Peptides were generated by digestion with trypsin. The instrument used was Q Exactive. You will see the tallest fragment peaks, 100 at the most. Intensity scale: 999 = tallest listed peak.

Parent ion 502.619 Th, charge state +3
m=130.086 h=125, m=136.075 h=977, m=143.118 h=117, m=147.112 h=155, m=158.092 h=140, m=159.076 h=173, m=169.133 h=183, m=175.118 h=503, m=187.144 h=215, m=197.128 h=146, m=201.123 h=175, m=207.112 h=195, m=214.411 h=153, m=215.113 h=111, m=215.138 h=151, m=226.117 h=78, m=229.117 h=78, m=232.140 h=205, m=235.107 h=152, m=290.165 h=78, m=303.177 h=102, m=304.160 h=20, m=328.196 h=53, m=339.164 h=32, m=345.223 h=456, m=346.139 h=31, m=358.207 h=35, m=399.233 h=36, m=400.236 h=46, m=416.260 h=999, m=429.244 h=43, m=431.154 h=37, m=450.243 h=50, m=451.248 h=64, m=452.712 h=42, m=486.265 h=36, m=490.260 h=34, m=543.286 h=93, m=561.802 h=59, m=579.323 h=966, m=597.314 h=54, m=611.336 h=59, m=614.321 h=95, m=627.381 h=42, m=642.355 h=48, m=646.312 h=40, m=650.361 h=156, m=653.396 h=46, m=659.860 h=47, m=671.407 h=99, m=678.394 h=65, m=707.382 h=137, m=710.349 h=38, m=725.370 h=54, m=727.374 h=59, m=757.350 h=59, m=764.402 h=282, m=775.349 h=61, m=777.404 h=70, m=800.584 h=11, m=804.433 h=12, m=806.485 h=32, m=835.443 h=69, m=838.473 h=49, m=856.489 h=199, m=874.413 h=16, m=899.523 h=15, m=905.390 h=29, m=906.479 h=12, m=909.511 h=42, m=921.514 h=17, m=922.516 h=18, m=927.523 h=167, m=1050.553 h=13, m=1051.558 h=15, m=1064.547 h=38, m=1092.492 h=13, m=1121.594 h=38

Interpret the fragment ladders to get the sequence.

Neutral precursor mass: 1504.835 Da, from m/z 502.619 at charge 3+.

y ions: C-terminus first, starting mass water plus a proton (19.018):
y1 175.118: +156.100 = R
y2 232.140: +57.022 = G
y3 345.223: +113.083 = L/I
y4 416.260: +71.037 = A
y5 579.323: +163.063 = Y
y6 650.361: +71.038 = A
y7 707.382: +57.021 = G
y8 764.402: +57.020 = G
y9 835.443: +71.041 = A
y10 906.479: +71.036 = A
y12 1064.547: +158.068 = perhaps A + S, or G + T (order unknown)
Last y ion to MH+: 441.30 = a gap, left open

b ions, from the N-terminus, starting at a proton (1.007):
b2 215.138: +214.131 = perhaps L/I + T (order unknown)
b? 671.407: +456.269 = a gap, left open
b? 856.489: +185.082 = perhaps A + N, or G + Q (order unknown)
b? 927.523: +71.034 = A

Given the precursor mass, the b ion at 215.138 and the y ion at 1064.547 break bonds that are 227.16 apart: perhaps K + V (order unknown)

Together the steps give {214.131}{227.16}{158.068}AAGGAYALGR, with each open stretch written as its mass. L is written for L/I.

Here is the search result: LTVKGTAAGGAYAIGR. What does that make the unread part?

- LT: calculated 214.132, observed 214.131
- VK: calculated 227.163, observed 227.16
- GT: calculated 158.069, observed 158.068
Total: 1504.836 Da calculated, 1504.835 Da from the precursor.

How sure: almost certain, 99%
Fragment ions:
ion	m/z
y1	175.12
y2	232.14
y3	345.22
y4	416.26
y5	579.32
y5^2	290.17
y6	650.36
y7	707.38
y8	764.40
y9	835.44
y10	906.48
y12	1064.55
b2	215.14
b7	671.41
b9^2	400.24
b10	856.49
b11	927.52
y1-NH3	158.09
y2-NH3	215.11
y3-NH3	328.20
y4-NH3	399.23
b2-H2O	197.13
b7-H2O	653.40
b10-H2O	838.47
b11-H2O	909.51
a2	187.14
a11	899.52
int GT	159.08
int TV	201.12
int AY-CO	207.11
int AY	235.11
int KGTA	358.21
immonium Y	136.08